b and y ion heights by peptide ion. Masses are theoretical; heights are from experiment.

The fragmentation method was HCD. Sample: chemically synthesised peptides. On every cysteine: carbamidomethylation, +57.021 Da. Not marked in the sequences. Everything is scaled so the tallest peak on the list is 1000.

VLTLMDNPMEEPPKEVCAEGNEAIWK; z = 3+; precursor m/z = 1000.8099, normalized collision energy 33
[147.1128] 170 = y1;
[213.1598] 780 = b2;
[314.2074] 570 = b3;
[333.1921] 1000 = y2;
[427.2915] 40 = b4;
[446.2762] 170 = y3;
[517.3133] 190 = y4;
[646.3559] 60 = y5;
[673.3589] 70 = b6;
[703.3245] 30 = y12^2+;
[767.3719] 30 = y13^2+;
[815.8983] 70 = y14^2+;
[817.4203] 170 = y7;
[864.4247] 570 = y15^2+;
[946.4629] 100 = y8;
[993.4673] 30 = y17^2+;
[1017.5000] 120 = y9;
[1107.5139] 140 = y19^2+;
[1164.5354] 50 = y20^2+;
[1177.5306] 180 = y10;
[1222.0488] 30 = y21^2+;
[1276.5990] 90 = y11;
[1287.5691] 50 = y22^2+;
[1394.6350] 30 = y24^2+;
[1405.6416] 70 = y12;
[1533.7366] 40 = y13;
[1630.7894] 80 = y14;
[1727.8422] 250 = y15

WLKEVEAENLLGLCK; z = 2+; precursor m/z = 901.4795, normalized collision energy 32
[147.1128] 200 = y1;
[300.1707] 270 = b2;
[307.1435] 770 = y2;
[420.2275] 170 = y3;
[428.2656] 110 = b3;
[477.2490] 1000 = y4;
[550.2745] 50 = b9^2+;
[557.3082] 550 = b4;
[590.3331] 460 = y5;
[623.3290] 60 = y11^2+;
[656.3766] 170 = b5;
[703.4171] 220 = y6;
[751.8978] 940 = y13^2+;
[808.4398] 90 = y14^2+;
[817.4600] 220 = y7;
[856.4564] 90 = b7;
[946.5026] 210 = y8;
[985.4989] 80 = b8;
[1017.5397] 490 = y9;
[1146.5823] 650 = y10;
[1212.6259] 60 = b10;
[1245.6508] 670 = y11;
[1325.7100] 70 = b11;
[1374.6934] 660 = y12;
[1382.7314] 70 = b12;
[1502.7883] 300 = y13;
[1615.8723] 30 = y14

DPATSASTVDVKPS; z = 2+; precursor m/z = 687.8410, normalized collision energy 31
[203.1026] 1000 = y2;
[213.0870] 370 = b2;
[284.1241] 490 = b3;
[331.1976] 380 = y3;
[385.1718] 240 = b4;
[430.2660] 150 = y4;
[472.2038] 130 = b5;
[543.2409] 240 = b6;
[545.2930] 110 = y5;
[644.3614] 50 = y6;
[745.4091] 100 = y7;
[830.3890] 90 = b9;
[832.4411] 170 = y8;
[903.4782] 220 = y9;
[945.4160] 110 = b10;
[990.5102] 320 = y10;
[1044.4844] 110 = b11;
[1091.5579] 270 = y11;
[1162.5950] 60 = y12

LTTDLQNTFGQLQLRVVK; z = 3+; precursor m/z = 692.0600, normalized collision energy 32
[147.1128] 422 = y1;
[173.1284] 33 = y3^2+;
[215.1390] 978 = b2;
[246.1812] 233 = y2;
[345.2496] 111 = y3;
[428.2924] 67 = y7^2+;
[431.2137] 289 = b4;
[492.3217] 44 = y8^2+;
[501.3507] 278 = y4;
[520.8324] 144 = y9^2+;
[544.2977] 56 = b5;
[594.3666] 211 = y10^2+;
[614.4348] 344 = y5;
[644.8904] 256 = y11^2+;
[672.3563] 33 = b6;
[701.9119] 633 = y12^2+;
[742.4934] 444 = y6;
[765.9412] 544 = y13^2+;
[786.3992] 22 = b7;
[822.4832] 589 = y14^2+;
[855.5775] 355 = y7;
[879.9967] 500 = y15^2+;
[930.5205] 1000 = y16^2+;
[981.0444] 422 = y17^2+;
[1040.6575] 633 = y9;
[1187.7260] 344 = y10;
[1288.7736] 189 = y11;
[1402.8165] 233 = y12;
[1530.8751] 44 = y13

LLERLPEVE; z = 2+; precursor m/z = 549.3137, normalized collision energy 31
[148.0604] 480 = y1;
[227.1754] 140 = b2;
[247.1288] 270 = y2;
[313.2052] 10 = b5^2+;
[361.7316] 40 = b6^2+;
[426.2529] 120 = b7^2+;
[473.2242] 100 = y4;
[475.7871] 30 = b8^2+;
[512.3191] 110 = b4;
[586.3083] 10 = y5;
[722.4559] 20 = b6;
[742.4094] 50 = y6;
[851.4985] 1000 = b7;
[871.4520] 430 = y7;
[950.5670] 290 = b8;
[984.5360] 110 = y8

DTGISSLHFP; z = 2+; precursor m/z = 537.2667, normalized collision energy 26
[116.0706] 110 = y1;
[217.0819] 340 = b2;
[263.1390] 80 = y2;
[274.1034] 250 = b3;
[344.1767] 10 = y6^2+;
[387.1874] 150 = b4;
[400.1979] 120 = y3;
[400.7187] 20 = y7^2+;
[429.2294] 20 = y8^2+;
[474.2195] 30 = b5;
[479.7533] 30 = y9^2+;
[513.2820] 50 = y4;
[600.3140] 170 = y5;
[687.3461] 1000 = y6;
[800.4301] 100 = y7;
[811.3945] 30 = b8;
[857.4516] 540 = y8;
[958.4629] 50 = b9

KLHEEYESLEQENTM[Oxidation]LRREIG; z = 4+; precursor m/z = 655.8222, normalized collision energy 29
[189.1234] 30 = y2;
[242.1863] 30 = b2;
[319.1689] 70 = b5^2+;
[379.2452] 50 = b3;
[400.7005] 130 = b6^2+;
[465.2218] 270 = b7^2+;
[496.2713] 60 = y8^2+;
[508.2878] 30 = b4;
[508.7378] 320 = b8^2+;
[535.6069] 40 = y13^3+;
[553.2928] 190 = y9^2+;
[565.2798] 130 = b9^2+;
[617.8141] 400 = y10^2+;
[629.8011] 80 = b10^2+;
[637.3304] 180 = b5;
[681.8433] 740 = y11^2+;
[746.3646] 1000 = y12^2+;
[793.7009] 30 = y19^3+;
[800.3937] 130 = b6;
[802.9067] 250 = y13^2+;
[846.4227] 360 = y14^2+;
[910.9440] 70 = y15^2+;
[929.4363] 110 = b7;
[992.4756] 30 = y16^2+;
[1016.4683] 200 = b8;
[1129.5524] 40 = b9

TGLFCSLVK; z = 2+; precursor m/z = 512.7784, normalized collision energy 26
[147.1128] 120 = y1;
[159.0764] 250 = b2;
[246.1812] 60 = y2;
[272.1605] 280 = b3;
[359.2653] 20 = y3;
[377.2018] 70 = y6^2+;
[419.2289] 30 = b4;
[433.7439] 200 = y7^2+;
[446.2973] 80 = y4;
[462.2546] 20 = y8^2+;
[606.3279] 420 = y5;
[753.3964] 1000 = y6;
[779.3756] 10 = b7;
[866.4804] 220 = y7;
[878.4440] 10 = b8;
[923.5019] 190 = y8

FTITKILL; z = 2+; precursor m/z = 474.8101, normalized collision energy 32
[132.1019] 530 = y1;
[245.1860] 350 = y2;
[249.1234] 1000 = b2;
[358.2700] 90 = y3;
[362.2074] 70 = b3;
[463.2551] 200 = b4;
[486.3650] 490 = y4;
[587.4127] 990 = y5;
[591.3501] 150 = b5;
[700.4968] 660 = y6;
[704.4341] 420 = b6;
[801.5444] 310 = y7;
[817.5182] 120 = b7

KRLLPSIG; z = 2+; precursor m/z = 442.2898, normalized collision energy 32
[189.1234] 250 = y2;
[256.1894] 20 = b4^2+;
[276.1554] 20 = y3;
[285.2033] 50 = b2;
[304.7158] 160 = b5^2+;
[348.2318] 400 = b6^2+;
[373.2082] 110 = y4;
[398.2874] 50 = b3;
[404.7738] 130 = b7^2+;
[511.3715] 430 = b4;
[608.4243] 30 = b5;
[695.4563] 1000 = b6